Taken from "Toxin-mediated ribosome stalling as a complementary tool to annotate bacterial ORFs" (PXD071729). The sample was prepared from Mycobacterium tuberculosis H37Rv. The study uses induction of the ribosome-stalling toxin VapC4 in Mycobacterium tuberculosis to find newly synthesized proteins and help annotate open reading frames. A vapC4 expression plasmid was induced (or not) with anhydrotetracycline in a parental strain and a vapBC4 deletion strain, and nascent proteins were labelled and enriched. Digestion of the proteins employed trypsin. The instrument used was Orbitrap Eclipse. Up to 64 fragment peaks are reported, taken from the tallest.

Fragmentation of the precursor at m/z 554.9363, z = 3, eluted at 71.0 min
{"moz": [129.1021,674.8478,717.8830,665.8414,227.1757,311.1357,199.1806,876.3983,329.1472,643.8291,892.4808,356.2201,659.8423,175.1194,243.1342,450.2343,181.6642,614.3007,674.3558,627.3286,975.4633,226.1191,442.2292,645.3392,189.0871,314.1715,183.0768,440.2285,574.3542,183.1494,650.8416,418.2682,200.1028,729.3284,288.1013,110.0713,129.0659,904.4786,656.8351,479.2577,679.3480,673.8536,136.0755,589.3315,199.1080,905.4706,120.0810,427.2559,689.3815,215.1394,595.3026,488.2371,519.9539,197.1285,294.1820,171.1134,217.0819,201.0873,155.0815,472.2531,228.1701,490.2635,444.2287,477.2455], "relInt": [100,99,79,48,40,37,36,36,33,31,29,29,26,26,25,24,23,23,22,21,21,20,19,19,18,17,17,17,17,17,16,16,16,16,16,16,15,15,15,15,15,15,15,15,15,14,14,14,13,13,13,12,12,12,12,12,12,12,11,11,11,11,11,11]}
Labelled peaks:
110.0713  imm(H)
120.0810  imm(F)
175.1194  y1+
288.1013  b3-H2O+
477.2455  y5+
488.2371  y9++
595.3026  y11++
614.3007  y6+
643.8291  y12++
679.3480  y13++
729.3284  y7+
876.3983  y8+
975.4633  y9+
ID: SSMAPTLVFDHSSAGR, almost certain
Elemental formula: C70H111N21O24S
Error: +2.4 ppm
Protein: Probable gamma-glutamyltranspeptidase GgtB (Gamma-glutamyltransferase) (Glutamyl transpeptidase) (ggtB, P71750)
Precursor neutral mass: 1661.787 Da